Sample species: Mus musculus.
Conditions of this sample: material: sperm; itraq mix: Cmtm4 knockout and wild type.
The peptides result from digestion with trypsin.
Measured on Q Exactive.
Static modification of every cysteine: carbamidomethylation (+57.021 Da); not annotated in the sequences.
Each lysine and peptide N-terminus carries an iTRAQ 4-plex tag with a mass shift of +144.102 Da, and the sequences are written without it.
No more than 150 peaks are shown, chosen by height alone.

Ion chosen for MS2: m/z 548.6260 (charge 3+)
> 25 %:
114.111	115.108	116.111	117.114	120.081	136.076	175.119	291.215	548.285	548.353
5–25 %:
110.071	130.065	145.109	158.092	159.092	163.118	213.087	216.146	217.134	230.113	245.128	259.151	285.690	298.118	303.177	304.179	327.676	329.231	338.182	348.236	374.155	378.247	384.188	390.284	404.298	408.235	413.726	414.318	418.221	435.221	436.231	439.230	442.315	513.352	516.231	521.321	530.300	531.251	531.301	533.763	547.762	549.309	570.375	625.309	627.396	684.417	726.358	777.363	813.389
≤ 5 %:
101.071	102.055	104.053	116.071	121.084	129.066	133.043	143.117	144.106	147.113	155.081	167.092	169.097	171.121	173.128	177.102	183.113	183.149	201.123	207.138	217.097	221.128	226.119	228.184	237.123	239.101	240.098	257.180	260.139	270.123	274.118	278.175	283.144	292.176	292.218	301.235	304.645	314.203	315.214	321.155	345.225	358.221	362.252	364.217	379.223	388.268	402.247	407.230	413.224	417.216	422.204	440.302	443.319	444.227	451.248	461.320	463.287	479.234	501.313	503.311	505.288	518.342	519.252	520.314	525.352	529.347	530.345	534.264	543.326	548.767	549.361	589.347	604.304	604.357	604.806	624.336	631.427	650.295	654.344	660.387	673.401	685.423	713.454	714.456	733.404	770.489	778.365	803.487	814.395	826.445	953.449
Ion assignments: 114.11 (tag reporter), 115.11 (tag reporter), 116.11 (tag reporter), 117.11 (tag reporter), 120.08 (immonium F), 121.08 (immonium F iso1), 136.08 (immonium Y), 145.11 (tag ion), 158.09 (y1-NH3), 159.09 (immonium W), 175.12 (y1), 216.15 (b1), 301.24 (a2), 304.65 (y4-NH3(2+)), 321.16 (y2-NH3), 329.23 (b2), 338.18 (y2), 414.32 (a3), 422.20 (y3-NH3), 439.23 (y3), 442.32 (b3), 443.32 (b3 iso1), 513.35 (b4), 570.38 (b5), 625.31 (y4), 627.40 (b6), 684.42 (b7), 685.42 (b7 iso1), 726.36 (y5), 813.39 (y6), 814.40 (y6 iso1)
First choice: ALLAGGGFSTWTYR
Estimated probability: 99%
Competing matches: none
Modified residues: only the fixed ones
Monoisotopic mass: 1642.8589 Da
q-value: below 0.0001
From protein: Exostosin-2 (Ext2, P70428)
Residues: 210-223
Species: Mus musculus
Precursor neutral mass: 1642.856 Da